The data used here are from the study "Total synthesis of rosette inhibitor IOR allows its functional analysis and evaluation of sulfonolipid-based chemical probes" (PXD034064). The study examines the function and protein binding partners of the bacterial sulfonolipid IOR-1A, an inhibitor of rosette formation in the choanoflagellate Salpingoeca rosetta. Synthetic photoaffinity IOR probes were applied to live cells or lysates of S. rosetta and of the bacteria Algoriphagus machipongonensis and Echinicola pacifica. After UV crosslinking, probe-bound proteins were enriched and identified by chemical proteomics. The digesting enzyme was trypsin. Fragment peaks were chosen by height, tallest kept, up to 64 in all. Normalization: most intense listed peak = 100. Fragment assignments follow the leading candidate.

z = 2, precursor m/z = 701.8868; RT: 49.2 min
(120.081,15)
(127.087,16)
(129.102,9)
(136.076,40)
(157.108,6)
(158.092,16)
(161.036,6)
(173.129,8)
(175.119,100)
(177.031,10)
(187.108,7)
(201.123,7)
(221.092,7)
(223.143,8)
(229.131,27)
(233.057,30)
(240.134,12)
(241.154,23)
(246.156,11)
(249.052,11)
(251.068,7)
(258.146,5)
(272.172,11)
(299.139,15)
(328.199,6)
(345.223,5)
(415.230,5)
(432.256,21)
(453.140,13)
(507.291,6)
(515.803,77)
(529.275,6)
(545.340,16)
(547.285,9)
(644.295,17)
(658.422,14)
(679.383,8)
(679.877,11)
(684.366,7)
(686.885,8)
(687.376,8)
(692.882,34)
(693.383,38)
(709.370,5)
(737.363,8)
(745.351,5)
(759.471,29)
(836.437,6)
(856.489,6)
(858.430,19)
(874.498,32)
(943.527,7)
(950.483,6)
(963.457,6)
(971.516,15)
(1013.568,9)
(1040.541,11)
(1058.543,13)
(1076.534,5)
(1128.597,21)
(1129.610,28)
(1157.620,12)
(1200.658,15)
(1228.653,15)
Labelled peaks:
| m/z | ion |
|---|---|
| 175.119 | y1 |
| 515.803 | y9^2+ |
| 693.383 | precursor-H2O^2+ isotope |
| 692.882 | precursor-H2O^2+ |
| 874.498 | y8 |
| 759.471 | y7 |
| 1129.610 | y10-NH3 isotope |
| 229.131 | y2-NH3 |
| 432.256 | y4 |
| 1128.597 | y10-NH3 |
| 858.430 | b8 |
| 644.295 | b6 |
| 158.092 | y1-NH3 |
| 545.340 | y5 |
| 971.516 | b9 |
| 1200.658 | a12 |
| 1228.653 | b12 |
| 658.422 | y6 |
| 1058.543 | b10 |
| 1157.620 | b11 |
| 240.134 | b3-H2O |
| 246.156 | y2 |
| 1040.541 | b10-H2O |
| 1013.568 | y9-NH3 |
| 173.129 | internal SI-CO |
| 187.108 | internal SV |
| 201.123 | internal SI |
| 157.108 | y1-H2O |
| 856.489 | y8-H2O |
| 529.275 | b5 |
| 507.291 | y9-NH3^2+ |
| 328.199 | y3-NH3 |
| 258.146 | b3 |
| 415.230 | y4-NH3 |
| 745.351 | b7 |
| 345.223 | y3 |
Shortlist:
#1 GSIDRDTLISVAR (0.99)
Modified residues: none; Monoisotopic mass: 1401.7576 Da; Precursor mass error: +1.0 ppm; Intensity explained: 68%; Cleavages seen: 10 of 12; From protein: Chaperonin (PTSG_03115, F2U499); Position in protein: 142-154; Taxon: Salpingoeca rosetta